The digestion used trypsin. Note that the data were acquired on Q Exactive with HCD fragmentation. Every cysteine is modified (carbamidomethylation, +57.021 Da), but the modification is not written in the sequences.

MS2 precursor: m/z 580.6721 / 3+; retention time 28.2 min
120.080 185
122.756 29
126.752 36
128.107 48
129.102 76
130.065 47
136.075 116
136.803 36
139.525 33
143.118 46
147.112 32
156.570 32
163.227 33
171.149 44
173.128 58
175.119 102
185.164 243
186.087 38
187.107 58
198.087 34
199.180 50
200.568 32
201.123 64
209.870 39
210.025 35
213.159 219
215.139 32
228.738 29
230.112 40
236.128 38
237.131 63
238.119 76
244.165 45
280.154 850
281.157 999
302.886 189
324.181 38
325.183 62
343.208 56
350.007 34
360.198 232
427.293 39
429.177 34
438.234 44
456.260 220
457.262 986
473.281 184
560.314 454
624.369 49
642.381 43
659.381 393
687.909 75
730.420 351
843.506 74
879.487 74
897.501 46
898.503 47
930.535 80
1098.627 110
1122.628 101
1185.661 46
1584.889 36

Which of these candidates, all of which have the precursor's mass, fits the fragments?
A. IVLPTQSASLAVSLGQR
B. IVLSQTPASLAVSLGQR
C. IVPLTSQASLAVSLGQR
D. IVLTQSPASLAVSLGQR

Selected: D, IVLTQSPASLAVSLGQR.

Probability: 0.99
Peak labels: int. SL-CO = 173.128, y1 = 175.119, a2 = 185.164, int. GQ = 186.087, int. VS = 187.107, int. SL = 201.123, b2 = 213.159, int. LT = 215.139, int. TQ = 230.112, y3 = 360.198, b4 = 427.293, y4-NH3 = 456.260, y9-NH3++ = 457.262, y4 = 473.281, y5 = 560.314, b6-H2O = 624.369, b6 = 642.381, y6 = 659.381, y7 = 730.420, y8 = 843.506, b9-H2O = 879.487, b9 = 897.501, b9 isotope = 898.503, y9 = 930.535, y11 = 1098.627, y12 = 1185.661